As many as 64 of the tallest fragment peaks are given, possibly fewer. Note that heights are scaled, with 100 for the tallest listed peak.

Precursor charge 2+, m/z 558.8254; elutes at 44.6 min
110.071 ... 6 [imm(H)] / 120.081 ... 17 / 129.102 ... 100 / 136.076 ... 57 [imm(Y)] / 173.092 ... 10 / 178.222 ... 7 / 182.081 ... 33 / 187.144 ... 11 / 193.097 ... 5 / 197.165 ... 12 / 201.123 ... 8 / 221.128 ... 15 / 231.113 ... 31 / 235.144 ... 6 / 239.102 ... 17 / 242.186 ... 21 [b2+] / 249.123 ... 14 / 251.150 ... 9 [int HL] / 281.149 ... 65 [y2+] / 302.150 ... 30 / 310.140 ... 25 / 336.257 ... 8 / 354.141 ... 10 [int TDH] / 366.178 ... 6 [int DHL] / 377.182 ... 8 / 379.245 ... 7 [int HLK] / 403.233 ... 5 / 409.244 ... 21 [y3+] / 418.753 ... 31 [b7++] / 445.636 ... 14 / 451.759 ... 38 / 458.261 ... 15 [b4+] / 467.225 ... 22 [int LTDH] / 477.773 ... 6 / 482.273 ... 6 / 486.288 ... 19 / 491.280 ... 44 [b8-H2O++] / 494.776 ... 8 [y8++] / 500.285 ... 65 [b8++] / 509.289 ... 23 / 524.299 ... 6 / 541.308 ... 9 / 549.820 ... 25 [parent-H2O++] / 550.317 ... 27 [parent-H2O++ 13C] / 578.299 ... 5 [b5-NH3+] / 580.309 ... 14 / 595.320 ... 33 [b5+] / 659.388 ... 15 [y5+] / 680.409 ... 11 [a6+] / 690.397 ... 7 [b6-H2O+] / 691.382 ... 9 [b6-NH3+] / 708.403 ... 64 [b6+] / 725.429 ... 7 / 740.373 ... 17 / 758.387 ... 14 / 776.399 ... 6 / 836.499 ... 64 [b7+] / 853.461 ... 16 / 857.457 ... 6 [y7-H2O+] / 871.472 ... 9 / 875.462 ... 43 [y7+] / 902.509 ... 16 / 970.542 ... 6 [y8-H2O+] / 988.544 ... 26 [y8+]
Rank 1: KLTDHLKYV (very strong, 99%)
Modified residues: none
Elemental formula: C52H85N13O14
Calculated mass: 1115.6339 Da
Bond coverage: 7 of 8
From protein: Haptoglobin-related protein (HPR, P00739)
Taxon: Homo sapiens
Neutral mass: 1115.636 Da

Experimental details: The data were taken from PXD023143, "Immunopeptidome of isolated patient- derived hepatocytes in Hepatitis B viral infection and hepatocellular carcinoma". Source species: Homo sapiens. Sample details: extract: HLA-I bound peptides (immunoprecipitation). Was there a digestion step? No, the peptides were measured without protease treatment. These are HCD spectra acquired on Orbitrap Fusion Lumos.